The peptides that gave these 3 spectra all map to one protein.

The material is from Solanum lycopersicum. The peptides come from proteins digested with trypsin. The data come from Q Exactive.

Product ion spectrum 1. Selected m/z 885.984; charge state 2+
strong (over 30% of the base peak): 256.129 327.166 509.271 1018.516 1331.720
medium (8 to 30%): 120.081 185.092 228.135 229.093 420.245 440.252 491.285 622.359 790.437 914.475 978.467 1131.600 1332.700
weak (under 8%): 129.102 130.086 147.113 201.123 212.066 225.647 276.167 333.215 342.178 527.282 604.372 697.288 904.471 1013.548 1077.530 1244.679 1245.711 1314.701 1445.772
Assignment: (ac)-AAAALSLLNNGELASSVK
P(correct): 99%
Annotation: y1-H2O (129.102) | y1-NH3 (130.086) | y1 (147.113) | b2 (185.092) | int. LS (201.123) | a3 (228.135) | int. NN (229.093) | b3 (256.129) | b4 (327.166) | y3 (333.215) | int. LNN (342.178) | y4 (420.245) | b5 (440.252) | y5 (491.285) | b6-H2O (509.271) | b6 (527.282) | y6 (604.372) | b7-H2O (622.359) | y8 (790.437) | y9 (904.471) | y10 (1018.516) | y11 (1131.600) | y12 (1244.679) | y13-NH3 (1314.701) | y13 (1331.720)

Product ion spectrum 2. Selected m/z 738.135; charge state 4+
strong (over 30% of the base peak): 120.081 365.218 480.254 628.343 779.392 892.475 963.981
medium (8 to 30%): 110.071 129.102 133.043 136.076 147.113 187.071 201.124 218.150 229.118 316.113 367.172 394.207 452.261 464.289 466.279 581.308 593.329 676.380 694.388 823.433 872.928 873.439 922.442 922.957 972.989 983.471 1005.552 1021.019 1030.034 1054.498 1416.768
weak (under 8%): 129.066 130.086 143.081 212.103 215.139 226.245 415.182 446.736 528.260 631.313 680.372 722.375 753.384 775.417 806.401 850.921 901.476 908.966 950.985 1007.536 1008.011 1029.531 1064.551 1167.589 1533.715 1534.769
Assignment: AASHITLEC(cam)ALQTHPNVTLIGEEVFAK
P(correct): 99%
Annotation: imm H (110.071) | imm F (120.081) | y1-H2O (129.102) | y1-NH3 (130.086) | imm C(cam) (133.043) | b2 (143.081) | y1 (147.113) | int. GE (187.071) | y2-NH3 (201.124) | b3-H2O (212.103) | int. IT (215.139) | y2 (218.150) | int. EV (229.118) | int. GEE (316.113) | y3 (365.218) | b4 (367.172) | int. GEEV (415.182) | y8^2 (446.736) | a5 (452.261) | y4 (464.289) | b5 (480.254) | b6 (581.308) | y5 (593.329) | b7-H2O (676.380) | b7 (694.388) | y6 (722.375) | y7 (779.392) | b8 (823.433) | b16^2 (872.928) | y8 (892.475) | b17^2 (922.442) | b18-H2O^2 (963.981) | b18^2 (972.989) | b9 (983.471) | y9 (1005.552) | b19-NH3^2 (1021.019) | b19^2 (1029.531) | b19^2+i (1030.034) | b10 (1054.498) | b11 (1167.589) | y13 (1416.768)

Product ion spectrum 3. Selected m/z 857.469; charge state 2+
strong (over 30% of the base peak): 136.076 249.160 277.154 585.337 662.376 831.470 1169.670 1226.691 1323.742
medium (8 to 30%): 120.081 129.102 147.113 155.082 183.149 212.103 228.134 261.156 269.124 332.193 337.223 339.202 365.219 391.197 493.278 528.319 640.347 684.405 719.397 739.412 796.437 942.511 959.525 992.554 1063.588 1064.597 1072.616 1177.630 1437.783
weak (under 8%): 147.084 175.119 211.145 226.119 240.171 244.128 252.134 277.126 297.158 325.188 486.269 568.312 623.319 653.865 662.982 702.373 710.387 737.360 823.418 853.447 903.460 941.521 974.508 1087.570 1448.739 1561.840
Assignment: YINPGPIQFVGPVANK
P(correct): 99%
Annotation: imm F (120.081) | y1-H2O (129.102) | imm Y (136.076) | y1 (147.113) | int. PG (155.082) | int. PI-CO (183.149) | int. PI (211.145) | int. NP (212.103) | int. IN (228.134) | y2-NH3 (244.128) | a2 (249.160) | int. PGP (252.134) | y2 (261.156) | int. NPG (269.124) | b2 (277.154) | int. INP (325.188) | y3 (332.193) | int. PIQ (339.202) | int. PGPI (365.219) | b3 (391.197) | int. PIQF (486.269) | int. PGPIQ (493.278) | y5 (528.319) | y6-NH3 (568.312) | y6 (585.337) | int. PGPIQF (640.347) | y13-NH3^2 (653.865) | y13^2 (662.376) | y7 (684.405) | y14^2 (719.397) | y8 (831.470) | y9-NH3 (942.511) | y9 (959.525) | y10 (1072.616) | y11 (1169.670) | y12 (1226.691) | y13 (1323.742) | y14 (1437.783)

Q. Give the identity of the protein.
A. Pyrophosphate--fructose 6-phosphate 1-phosphotransferase subunit beta (PFP-BETA, A0A3Q7F639).

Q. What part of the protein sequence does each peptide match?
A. AAAALSLLNNGELASSVK (2-19), AASHITLECALQTHPNVTLIGEEVFAK (279-305), YINPGPIQFVGPVANK (541-556).

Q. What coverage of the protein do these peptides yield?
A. Coverage by residue: 61 of 569 (11%).